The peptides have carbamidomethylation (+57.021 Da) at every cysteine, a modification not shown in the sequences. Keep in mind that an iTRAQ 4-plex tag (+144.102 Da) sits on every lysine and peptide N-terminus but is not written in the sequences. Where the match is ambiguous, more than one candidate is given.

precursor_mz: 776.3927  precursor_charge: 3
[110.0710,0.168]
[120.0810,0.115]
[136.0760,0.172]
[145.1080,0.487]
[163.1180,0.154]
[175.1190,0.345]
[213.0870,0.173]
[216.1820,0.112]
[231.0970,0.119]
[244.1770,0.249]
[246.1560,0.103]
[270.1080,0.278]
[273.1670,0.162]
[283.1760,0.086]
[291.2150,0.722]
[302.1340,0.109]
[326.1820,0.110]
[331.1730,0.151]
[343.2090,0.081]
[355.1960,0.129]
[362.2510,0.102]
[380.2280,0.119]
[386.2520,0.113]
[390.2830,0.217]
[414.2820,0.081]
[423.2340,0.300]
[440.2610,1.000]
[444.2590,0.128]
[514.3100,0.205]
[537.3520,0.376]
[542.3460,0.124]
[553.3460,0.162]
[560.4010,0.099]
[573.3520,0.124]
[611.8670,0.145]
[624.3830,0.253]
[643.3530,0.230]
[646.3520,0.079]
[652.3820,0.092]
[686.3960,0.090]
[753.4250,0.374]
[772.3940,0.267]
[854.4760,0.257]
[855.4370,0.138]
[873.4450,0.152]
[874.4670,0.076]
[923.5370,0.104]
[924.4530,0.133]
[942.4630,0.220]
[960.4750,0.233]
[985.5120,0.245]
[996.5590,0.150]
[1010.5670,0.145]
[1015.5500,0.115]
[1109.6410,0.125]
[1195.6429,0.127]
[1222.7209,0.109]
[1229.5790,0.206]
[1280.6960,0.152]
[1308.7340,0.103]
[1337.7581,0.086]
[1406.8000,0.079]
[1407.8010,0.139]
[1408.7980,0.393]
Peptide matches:
  QLQEETSPDGIMTEALPPAR [0.99]
Theoretical neutral mass: 2326.1597 Da; Precursor error: -1.5 ppm; Cleavages seen: 17 of 19; Organism: Mus musculus; Order taken from the database: P8-G10
Fragment annotation:
145.11  whole tag
175.12  y1
213.09  PD internal
231.10  ET internal
246.16  y2
270.11  PDG internal
273.17  b1
302.13  TEA internal
326.18  y3-NH3
343.21  y3
386.25  b2
423.23  y4-NH3
440.26  y4
514.31  b3
553.35  y5
624.38  y6
643.35  b4
753.43  y7
772.39  b5
854.48  y8
855.44  b6-H2O
873.45  b6
942.46  b7-H2O
960.48  b7
985.51  y9
1229.58  b10

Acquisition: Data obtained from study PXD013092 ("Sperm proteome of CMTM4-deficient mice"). Material from Mus musculus was analysed. Experimental condition: material: sperm; itraq mix: Cmtm4 knockout and wild type. For digestion, trypsin was used. The instrument used was Q Exactive.